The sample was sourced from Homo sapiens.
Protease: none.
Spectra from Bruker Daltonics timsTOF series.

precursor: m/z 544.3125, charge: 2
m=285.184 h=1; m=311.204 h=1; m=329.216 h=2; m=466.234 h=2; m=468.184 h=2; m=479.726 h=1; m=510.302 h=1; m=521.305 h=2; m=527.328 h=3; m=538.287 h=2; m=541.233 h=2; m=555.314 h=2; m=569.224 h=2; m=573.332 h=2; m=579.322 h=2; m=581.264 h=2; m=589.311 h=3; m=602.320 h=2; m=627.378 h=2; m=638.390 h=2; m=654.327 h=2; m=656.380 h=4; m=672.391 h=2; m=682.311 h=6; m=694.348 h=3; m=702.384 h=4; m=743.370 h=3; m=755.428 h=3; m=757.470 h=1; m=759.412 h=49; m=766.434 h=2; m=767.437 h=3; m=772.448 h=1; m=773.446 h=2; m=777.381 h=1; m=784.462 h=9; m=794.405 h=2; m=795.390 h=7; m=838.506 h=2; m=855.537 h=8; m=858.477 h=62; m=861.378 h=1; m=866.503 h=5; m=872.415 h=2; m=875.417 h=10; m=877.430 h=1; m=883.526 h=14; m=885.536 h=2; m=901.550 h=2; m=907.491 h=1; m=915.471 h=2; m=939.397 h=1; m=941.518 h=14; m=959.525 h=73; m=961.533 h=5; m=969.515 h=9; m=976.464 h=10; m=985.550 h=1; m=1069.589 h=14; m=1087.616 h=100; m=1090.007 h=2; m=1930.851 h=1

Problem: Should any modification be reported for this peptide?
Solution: No, there is none to report.

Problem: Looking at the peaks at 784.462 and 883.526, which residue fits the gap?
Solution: For a gap of 99.064, the match is valine (V), with residue mass 99.068.

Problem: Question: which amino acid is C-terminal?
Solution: The residue is tryptophan (W).

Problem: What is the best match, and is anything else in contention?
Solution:
1. KTVGLREVW (very high, 99%)

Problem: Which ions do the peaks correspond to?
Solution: 589.311: y4, 702.384: y5, 759.412: y6, 858.477: y7, 959.525: y8, 329.216: b3, 784.462: b7, 883.526: b8, 941.518: y8-H2O, 311.204: b3-H2O, 638.390: b6-NH3, 767.437: b7-NH3, 866.503: b8-NH3, 855.537: a8, 1087.616: precursor